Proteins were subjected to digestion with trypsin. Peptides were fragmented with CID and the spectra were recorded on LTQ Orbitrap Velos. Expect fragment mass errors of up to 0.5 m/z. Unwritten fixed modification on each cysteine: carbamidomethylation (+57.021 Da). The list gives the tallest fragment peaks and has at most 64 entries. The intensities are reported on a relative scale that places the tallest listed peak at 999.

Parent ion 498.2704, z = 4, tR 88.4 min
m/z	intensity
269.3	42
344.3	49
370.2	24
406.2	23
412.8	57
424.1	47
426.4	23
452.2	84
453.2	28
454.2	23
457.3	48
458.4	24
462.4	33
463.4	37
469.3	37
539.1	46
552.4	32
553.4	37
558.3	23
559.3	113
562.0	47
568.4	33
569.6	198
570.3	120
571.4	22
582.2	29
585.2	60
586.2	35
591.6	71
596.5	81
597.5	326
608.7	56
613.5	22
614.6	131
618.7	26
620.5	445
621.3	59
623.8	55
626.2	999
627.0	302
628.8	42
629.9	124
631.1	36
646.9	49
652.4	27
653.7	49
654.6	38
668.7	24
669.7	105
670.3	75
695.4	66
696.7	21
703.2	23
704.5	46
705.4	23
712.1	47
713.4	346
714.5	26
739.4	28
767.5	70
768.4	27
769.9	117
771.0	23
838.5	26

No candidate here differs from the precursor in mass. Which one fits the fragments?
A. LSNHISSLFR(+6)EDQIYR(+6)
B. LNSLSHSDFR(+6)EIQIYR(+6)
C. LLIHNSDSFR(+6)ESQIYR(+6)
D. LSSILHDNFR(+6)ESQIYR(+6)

Answer: A
The b and y ions that match come to 19 for A, 16 for B, 8 for C and 10 for D.

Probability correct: 0.99
Annotated peaks:
626.2,y9^2
713.4,y11^2
597.5,y14^3
569.6,y8^2
769.9,y12^2
559.3,y13^3
669.7,y10^2
452.2,b4
344.3,y2
457.3,y3
453.2,b4 13C
739.4,b7
652.4,b6